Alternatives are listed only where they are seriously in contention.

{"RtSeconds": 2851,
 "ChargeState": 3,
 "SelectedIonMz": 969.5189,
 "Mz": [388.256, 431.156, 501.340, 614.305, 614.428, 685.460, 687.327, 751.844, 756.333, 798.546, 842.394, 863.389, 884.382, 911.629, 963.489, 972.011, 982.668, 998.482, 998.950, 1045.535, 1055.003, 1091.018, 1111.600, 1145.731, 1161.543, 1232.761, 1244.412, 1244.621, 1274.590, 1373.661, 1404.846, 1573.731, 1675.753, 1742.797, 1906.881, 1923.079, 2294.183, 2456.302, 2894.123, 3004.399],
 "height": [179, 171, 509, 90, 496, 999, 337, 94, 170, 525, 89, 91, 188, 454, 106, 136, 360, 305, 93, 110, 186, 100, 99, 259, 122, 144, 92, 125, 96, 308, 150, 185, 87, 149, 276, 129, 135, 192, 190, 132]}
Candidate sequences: {"WEDPGK[Carbamyl]QLYNVEATSYALLALLQLK": "80%"}
Precursor neutral mass: 2905.535 Da
Identified fragments:
y3: 388.256
b3: 431.156
y4: 501.340
y5: 614.428
y6: 685.460
b11^2: 687.327
b12^2: 751.844
b6: 756.333
y7: 798.546
b7: 884.382
y8: 911.629
y9: 982.668
b18^2: 1055.003
y10: 1145.731
y11: 1232.761
b10: 1274.590
b11: 1373.661
y13: 1404.846
b13: 1573.731
b16-18: 1906.881

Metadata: The sample comes from Homo sapiens. Digested with trypsin. Data were collected on maXis.